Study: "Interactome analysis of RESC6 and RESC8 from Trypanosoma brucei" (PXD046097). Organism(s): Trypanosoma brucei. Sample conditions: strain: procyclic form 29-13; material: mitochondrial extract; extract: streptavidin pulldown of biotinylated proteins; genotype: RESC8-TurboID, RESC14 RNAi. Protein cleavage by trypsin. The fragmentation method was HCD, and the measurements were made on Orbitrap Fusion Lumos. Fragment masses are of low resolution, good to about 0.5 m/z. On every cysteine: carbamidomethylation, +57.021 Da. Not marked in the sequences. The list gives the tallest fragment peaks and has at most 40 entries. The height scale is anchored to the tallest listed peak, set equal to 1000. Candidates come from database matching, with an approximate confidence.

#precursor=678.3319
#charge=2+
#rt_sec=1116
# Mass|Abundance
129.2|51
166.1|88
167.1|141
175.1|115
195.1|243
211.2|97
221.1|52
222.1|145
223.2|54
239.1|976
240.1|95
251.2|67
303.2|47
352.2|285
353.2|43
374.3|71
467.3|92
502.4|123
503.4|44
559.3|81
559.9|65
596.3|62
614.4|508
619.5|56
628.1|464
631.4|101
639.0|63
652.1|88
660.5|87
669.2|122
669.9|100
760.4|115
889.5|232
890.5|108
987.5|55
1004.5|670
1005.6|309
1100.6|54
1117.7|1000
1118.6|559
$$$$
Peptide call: THLDEEEKAQR (prob. 99%)
Mods: none | Mass error: +1.1 ppm | Explained intensity: 85% | Backbone bonds with an ion: 10 of 10 | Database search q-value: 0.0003 | Residues the ladder does not order: none
Peaks accounted for:
175.1 → y1
211.2 → a2
221.1 → b2-H2O
222.1 → b2-NH3
239.1 → b2
303.2 → y2
352.2 → b3
353.2 → b3 13C
374.3 → y3
467.3 → b4
502.4 → y4
503.4 → y4 13C
559.3 → y9++
596.3 → b5
614.4 → y5-NH3
628.1 → y10++
631.4 → y5
669.2 → parent-H2O++
760.4 → y6
889.5 → y7
890.5 → y7 13C
987.5 → y8-NH3
1004.5 → y8
1005.6 → y8 13C
1100.6 → y9-NH3
1117.7 → y9
1118.6 → y9 13C